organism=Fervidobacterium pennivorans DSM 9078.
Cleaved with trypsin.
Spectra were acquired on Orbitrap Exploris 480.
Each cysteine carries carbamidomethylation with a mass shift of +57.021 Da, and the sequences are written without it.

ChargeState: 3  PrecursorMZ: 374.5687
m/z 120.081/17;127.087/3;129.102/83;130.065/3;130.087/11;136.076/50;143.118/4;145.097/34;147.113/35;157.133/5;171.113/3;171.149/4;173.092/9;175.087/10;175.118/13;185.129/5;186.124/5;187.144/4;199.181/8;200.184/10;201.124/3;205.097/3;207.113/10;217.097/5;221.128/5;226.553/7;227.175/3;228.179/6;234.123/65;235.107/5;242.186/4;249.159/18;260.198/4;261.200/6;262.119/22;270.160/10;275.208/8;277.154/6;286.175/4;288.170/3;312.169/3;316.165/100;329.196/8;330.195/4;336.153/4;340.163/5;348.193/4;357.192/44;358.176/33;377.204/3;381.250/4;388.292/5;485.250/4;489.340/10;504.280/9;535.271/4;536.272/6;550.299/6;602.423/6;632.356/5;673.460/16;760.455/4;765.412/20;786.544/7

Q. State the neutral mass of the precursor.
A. 1120.684 Da; that is (m/z − 1.00728) times 3.

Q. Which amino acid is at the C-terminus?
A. Lysine, K.

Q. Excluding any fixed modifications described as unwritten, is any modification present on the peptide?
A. Modifications to report: none.

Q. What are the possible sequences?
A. TAYLAITLKK (very high, 99%)

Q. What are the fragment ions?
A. 129.10 = y1-H2O | 130.09 = y1-NH3 | 136.08 = immonium Y | 145.10 = a2 | 147.11 = y1 | 173.09 = b2 | 275.21 = y2 | 286.18 = AIT internal | 336.15 = b3 | 348.19 = AYL internal | 388.29 = y3 | 489.34 = y4 | 602.42 = y5 | 673.46 = y6 | 786.54 = y7